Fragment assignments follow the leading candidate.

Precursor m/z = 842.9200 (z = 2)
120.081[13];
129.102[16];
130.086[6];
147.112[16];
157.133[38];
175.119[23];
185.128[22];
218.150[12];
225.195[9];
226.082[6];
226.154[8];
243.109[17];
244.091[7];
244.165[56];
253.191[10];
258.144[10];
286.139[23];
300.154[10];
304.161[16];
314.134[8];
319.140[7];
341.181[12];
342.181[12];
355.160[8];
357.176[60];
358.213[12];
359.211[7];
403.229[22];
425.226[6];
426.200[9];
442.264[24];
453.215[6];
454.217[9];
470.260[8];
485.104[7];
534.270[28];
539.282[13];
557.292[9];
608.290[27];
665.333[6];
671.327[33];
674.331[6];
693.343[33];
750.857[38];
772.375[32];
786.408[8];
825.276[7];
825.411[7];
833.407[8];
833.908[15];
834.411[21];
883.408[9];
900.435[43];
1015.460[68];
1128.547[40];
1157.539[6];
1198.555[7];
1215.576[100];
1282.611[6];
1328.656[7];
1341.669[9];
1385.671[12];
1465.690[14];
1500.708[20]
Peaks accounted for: [(175.119, "y1"), (304.161, "y2"), (403.229, "y3"), (534.270, "y4"), (671.327, "y5"), (772.375, "y6"), (900.435, "y7"), (1015.460, "y8"), (1128.547, "y9"), (1215.576, "y10"), (608.290, "y10++"), (1328.656, "y11"), (1385.671, "y12"), (693.343, "y12++"), (1500.708, "y13"), (750.857, "y13++"), (185.128, "b2"), (300.154, "b3"), (357.176, "b4"), (470.260, "b5"), (557.292, "b6"), (1282.611, "b12"), (883.408, "y7-NH3"), (1198.555, "y10-NH3"), (539.282, "b6-H2O"), (157.133, "a2"), (442.264, "a5"), (833.908, "prec-H2O++"), (834.411, "prec-NH3++"), (244.091, "internal DQ"), (258.144, "internal GLS"), (286.139, "internal IDG")]
Suggested sequence: AIDGLSLDQTHMVER, probability 99%
Modifications: none
Explained intensity: 71%
Backbone bonds with an ion: 13 of 14
Protein: Exostosin-2 (EXT2, Q93063)
Observed mass: 1683.825 Da
Order taken from the database: A1-I2

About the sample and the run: This sample is of Homo sapiens origin. Fragmentation was carried out by HCD.